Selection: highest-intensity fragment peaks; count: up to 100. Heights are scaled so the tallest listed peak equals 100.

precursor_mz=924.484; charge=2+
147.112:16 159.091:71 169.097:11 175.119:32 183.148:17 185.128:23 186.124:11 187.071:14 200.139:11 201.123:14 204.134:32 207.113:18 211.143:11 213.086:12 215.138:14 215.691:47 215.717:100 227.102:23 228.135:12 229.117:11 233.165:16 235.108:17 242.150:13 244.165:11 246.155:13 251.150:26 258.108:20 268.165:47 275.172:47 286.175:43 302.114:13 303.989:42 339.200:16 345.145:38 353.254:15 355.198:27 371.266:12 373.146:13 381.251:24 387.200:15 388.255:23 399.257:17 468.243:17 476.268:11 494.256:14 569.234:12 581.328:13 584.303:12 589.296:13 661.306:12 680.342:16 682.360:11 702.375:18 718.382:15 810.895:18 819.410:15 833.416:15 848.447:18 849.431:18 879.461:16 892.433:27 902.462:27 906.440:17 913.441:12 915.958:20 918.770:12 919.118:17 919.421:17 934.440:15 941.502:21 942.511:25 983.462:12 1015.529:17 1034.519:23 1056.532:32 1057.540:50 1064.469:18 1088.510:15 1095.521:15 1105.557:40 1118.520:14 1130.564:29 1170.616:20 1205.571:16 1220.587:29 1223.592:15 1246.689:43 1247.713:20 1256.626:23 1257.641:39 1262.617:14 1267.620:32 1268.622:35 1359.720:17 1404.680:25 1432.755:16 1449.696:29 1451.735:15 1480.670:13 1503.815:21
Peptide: PIQELHDLAEITTPDR
Est. probability: 0.90
Modifications: none
Calculated monoisotopic mass: 1846.9425 Da
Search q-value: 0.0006
From protein: Endoplasmic reticulum resident protein 44 (ERP44, Q3T0L2)
Protein's organism: Bos taurus
Neutral mass: 1846.953 Da
Order not shown by the fragments: P1-I2, A9-E10, P14-D15
Assignments:
mz,ion
175.12,y1
387.20,y3
589.30,y5
702.38,y6
902.46,y8
1015.53,y9
1130.56,y10
1267.62,y11
819.41,y14²⁺
211.14,b2
339.20,b3
468.24,b4
581.33,b5
718.38,b6
833.42,b7
810.90,y14-NH3²⁺
183.15,a2
915.96,parent-NH3²⁺
1268.62,y11 13C

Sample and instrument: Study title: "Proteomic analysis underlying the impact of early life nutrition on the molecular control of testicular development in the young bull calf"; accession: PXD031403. Source organism: Bos taurus. Sample conditions: material: testes parenchyma. The enzyme used for digestion was trypsin. How were the spectra acquired? On Q Exactive, using HCD.